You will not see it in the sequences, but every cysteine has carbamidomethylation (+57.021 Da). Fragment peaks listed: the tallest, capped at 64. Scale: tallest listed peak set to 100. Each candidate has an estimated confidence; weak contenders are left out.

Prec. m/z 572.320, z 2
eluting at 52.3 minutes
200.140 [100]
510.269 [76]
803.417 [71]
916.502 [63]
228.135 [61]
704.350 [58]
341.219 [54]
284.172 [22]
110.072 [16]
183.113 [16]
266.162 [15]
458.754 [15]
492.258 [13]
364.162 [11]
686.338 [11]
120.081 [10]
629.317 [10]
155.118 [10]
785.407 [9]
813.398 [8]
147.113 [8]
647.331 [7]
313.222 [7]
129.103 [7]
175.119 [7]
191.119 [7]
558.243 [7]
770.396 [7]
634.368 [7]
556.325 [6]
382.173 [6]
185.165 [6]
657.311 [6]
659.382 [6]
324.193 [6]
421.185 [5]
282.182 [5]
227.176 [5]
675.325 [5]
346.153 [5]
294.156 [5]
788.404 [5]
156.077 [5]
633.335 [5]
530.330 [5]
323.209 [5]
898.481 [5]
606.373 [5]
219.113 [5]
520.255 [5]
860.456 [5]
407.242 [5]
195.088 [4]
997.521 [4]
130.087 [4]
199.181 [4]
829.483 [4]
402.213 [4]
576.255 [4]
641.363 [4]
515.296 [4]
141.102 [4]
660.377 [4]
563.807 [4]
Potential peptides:
1. NLLVGHPEHK (prob. 99%)
Molecular formula: C51H82N16O14
Theoretical neutral mass: 1142.6196 Da
From protein: Hsp70-binding protein 1 (HSPBP1, Q9NZL4)
Annotated peaks: 147.11 -> y1, 284.17 -> y2, 510.27 -> y4, 647.33 -> y5, 704.35 -> y6, 803.42 -> y7, 402.21 -> y7++, 916.50 -> y8, 458.75 -> y8++, 515.30 -> y9++, 228.14 -> b2, 341.22 -> b3, 634.37 -> b6, 860.46 -> b8, 997.52 -> b9, 129.10 -> y1-H2O, 130.09 -> y1-NH3, 266.16 -> y2-H2O, 492.26 -> y4-H2O, 629.32 -> y5-H2O, 686.34 -> y6-H2O, 785.41 -> y7-H2O, 323.21 -> b3-H2O, 324.19 -> b3-NH3, 200.14 -> a2, 313.22 -> a3, 606.37 -> a6, 563.81 -> prec-NH3++, 195.09 -> internal GH, 199.18 -> internal LL-CO, 227.18 -> internal LL, 294.16 -> internal VGH, 346.15 -> internal HPE-H2O, 364.16 -> internal HPE, 407.24 -> internal LVGH, 421.19 -> internal GHPE, 110.07 -> imm H

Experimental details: The sample was taken from Homo sapiens. Ions fragmented via HCD.